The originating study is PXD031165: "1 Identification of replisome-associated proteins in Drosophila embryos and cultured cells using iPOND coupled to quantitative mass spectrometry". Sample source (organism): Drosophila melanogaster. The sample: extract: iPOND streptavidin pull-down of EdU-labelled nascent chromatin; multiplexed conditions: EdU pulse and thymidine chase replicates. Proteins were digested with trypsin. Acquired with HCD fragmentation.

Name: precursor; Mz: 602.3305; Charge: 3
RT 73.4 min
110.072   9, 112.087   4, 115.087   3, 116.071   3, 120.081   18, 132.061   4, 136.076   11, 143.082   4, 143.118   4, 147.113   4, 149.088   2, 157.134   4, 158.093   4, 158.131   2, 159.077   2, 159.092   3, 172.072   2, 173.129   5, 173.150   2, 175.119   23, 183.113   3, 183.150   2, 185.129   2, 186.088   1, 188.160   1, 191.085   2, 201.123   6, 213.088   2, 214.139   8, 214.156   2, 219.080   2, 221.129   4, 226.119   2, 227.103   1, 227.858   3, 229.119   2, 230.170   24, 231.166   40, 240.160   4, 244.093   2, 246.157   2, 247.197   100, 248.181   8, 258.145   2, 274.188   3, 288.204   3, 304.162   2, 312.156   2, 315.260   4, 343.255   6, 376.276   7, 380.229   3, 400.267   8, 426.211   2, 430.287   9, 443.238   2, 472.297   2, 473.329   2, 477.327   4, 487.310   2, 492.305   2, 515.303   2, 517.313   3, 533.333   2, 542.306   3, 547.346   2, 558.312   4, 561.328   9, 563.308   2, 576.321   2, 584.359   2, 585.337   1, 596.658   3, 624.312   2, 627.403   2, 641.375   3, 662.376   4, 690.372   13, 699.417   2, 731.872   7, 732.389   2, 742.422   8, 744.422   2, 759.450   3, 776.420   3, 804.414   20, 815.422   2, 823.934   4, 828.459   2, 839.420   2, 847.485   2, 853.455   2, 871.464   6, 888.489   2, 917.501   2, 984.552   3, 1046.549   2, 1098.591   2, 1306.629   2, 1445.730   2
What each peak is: 175.12 -> y1+, 304.16 -> y2+, 759.45 -> y6+, 380.23 -> y6++, 888.49 -> y7+, 558.31 -> y9++, 731.87 -> y12++, 343.26 -> b1+, 430.29 -> b2+, 561.33 -> b3+, 690.37 -> b4+, 804.41 -> b5+, 917.50 -> b6+, 1046.55 -> b7+, 158.09 -> y1-NH3+, 443.24 -> y3-NH3+, 542.31 -> y4-NH3+, 641.38 -> y5-NH3+, 742.42 -> y6-NH3+, 871.46 -> y7-NH3+, 984.55 -> y8-NH3+, 1098.59 -> y9-NH3+, 315.26 -> a1+, 533.33 -> a3+, 662.38 -> a4+, 776.42 -> a5+, 596.66 -> p-NH3+++, 112.09 -> immonium R-NH3, 230.17 -> tag ion
Top candidate: (+229.16)-ISMENLETVVRER [0.99]
Monoisotopic mass: 1803.9716 Da | From protein: Large ribosomal subunit protein uL29m (mRpL47, Q8T3V6) | Residues: 132-144 | Precursor neutral mass: 1803.970 Da | Stretches of unproven order: T8-R11